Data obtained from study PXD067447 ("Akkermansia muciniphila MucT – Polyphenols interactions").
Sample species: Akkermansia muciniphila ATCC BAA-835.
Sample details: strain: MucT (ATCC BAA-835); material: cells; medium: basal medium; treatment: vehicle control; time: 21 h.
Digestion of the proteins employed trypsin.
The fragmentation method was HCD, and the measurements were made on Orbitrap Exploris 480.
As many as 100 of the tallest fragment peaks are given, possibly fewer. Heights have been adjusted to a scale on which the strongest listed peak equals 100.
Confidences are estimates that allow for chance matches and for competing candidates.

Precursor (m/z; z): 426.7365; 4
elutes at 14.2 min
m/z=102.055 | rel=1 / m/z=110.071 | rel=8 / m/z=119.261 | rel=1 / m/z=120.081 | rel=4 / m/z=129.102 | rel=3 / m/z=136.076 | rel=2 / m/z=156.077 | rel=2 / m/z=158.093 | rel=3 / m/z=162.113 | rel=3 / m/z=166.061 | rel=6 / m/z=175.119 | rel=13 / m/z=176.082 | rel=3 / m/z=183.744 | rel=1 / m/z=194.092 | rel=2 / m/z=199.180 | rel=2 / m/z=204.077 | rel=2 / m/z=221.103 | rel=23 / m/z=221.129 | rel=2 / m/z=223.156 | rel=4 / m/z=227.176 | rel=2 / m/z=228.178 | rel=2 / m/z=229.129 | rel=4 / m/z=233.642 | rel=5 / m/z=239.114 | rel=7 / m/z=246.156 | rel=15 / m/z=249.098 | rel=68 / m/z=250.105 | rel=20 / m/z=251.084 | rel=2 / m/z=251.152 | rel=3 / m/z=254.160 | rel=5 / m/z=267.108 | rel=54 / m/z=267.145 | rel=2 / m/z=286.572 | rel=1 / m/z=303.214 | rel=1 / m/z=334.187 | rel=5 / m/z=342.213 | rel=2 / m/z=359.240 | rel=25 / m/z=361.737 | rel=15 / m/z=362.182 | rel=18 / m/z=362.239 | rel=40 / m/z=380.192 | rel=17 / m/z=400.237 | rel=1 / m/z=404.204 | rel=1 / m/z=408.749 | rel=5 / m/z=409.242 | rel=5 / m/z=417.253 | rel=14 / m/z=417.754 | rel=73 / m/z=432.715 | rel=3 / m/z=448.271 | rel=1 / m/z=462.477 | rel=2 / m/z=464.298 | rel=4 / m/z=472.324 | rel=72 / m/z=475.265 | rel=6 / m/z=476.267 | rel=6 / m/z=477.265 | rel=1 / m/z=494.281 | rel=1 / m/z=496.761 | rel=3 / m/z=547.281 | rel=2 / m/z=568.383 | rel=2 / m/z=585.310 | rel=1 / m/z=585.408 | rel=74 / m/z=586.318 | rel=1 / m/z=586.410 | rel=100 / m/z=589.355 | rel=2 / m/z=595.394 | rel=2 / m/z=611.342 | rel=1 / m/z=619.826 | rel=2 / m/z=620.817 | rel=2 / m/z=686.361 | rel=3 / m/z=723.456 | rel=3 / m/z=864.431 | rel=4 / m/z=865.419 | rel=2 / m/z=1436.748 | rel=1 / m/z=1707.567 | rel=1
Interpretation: RPPIFTKGPEDYKR
Conf.: 0.90
Calculated monoisotopic mass: 1702.9155 Da
Explained intensity: 7%
Cleavages seen: 9 of 13
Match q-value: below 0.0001
Source protein: Glycosyl hydrolase family 109 protein 1 (Amuc_0017, B2UL75)
Protein positions: 126-139
Neutral mass: 1702.917 Da
Order not shown by the fragments: R1-P2, P3-I4, P9-D11
Peak labels: y1 175.119, y2 303.214, y3 2+ 233.642, y6 2+ 404.204, y7 864.431, y7 2+ 432.715, y8 2+ 496.761, y9 2+ 547.281, y10 2+ 620.817, b2 254.160, b4 464.298, b11 2+ 619.826, y1-NH3 158.093, b3-NH3 334.187, immonium E 102.055, immonium F 120.081, immonium Y 136.076
Probably co-isolated: EHILLAR (2+, m/z 426.26): y2 246.156, b2 267.108, y3 359.240, b3 380.192, y4 472.324, y5 585.408